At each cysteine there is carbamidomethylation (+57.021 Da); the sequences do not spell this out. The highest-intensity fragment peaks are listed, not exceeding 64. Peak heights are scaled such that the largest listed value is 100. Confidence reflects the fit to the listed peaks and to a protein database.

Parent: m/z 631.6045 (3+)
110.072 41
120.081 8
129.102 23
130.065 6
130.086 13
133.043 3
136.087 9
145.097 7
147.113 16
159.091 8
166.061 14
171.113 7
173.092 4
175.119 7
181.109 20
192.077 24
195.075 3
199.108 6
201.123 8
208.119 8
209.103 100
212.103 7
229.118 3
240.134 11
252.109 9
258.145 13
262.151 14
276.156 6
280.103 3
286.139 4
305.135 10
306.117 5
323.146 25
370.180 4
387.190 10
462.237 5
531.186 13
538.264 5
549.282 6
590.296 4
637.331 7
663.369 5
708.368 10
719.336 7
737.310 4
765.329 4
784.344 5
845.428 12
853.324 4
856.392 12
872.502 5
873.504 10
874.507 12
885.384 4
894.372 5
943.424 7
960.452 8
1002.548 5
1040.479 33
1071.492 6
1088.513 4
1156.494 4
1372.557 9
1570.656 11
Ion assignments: 147.113 = y1 +K; 276.156 = y2 +E; 462.237 = y3 +W; 590.296 = y4 +Q; 719.336 = y5 +E; 856.392 = y6 +H; 943.424 = y7 +S; 1040.479 = y8 +P; 1372.557 = y11 +GCD; 737.310 = y12^2 +T; 1570.656 = y13 +P; 209.103 = b2 +AH; 323.146 = b3 +N; 853.324 = b8; 129.102 = y1-18; 130.086 = y1-17; 258.145 = y2-18; 305.135 = b3-18; 306.117 = b3-17; 181.109 = a2; 171.113 = int PT-28; 199.108 = int PT; 212.103 = int NP; 252.109 = int HN; 531.186 = int PTGCD; 765.329 = int PSHEQW; 110.072 = H immonium; 133.043 = C(cam) immonium; 159.091 = W immonium
Call: AHNPTGCDPSHEQWEK
Probability correct: 0.99
Runners-up: none close
Monoisotopic mass: 1891.7908 Da | Error: +0.5 ppm | Matched intensity: 62% | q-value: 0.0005 | Observed mass: 1891.792 Da | Peptide ends: one end was not made by the enzyme

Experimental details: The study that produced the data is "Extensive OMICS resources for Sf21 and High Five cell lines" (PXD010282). The study's record names Spodoptera frugiperda and Trichoplusia ni. Sample details: strain: Sf21; material: cells; extract: tryptic peptides, high pH reversed-phase prefractionated; method: MaxQuant Andromeda peak list, HCD FTMS. Digestion: trypsin. Peaks come from MaxQuant's processed lists, in which most multiply charged fragments are given as 1+.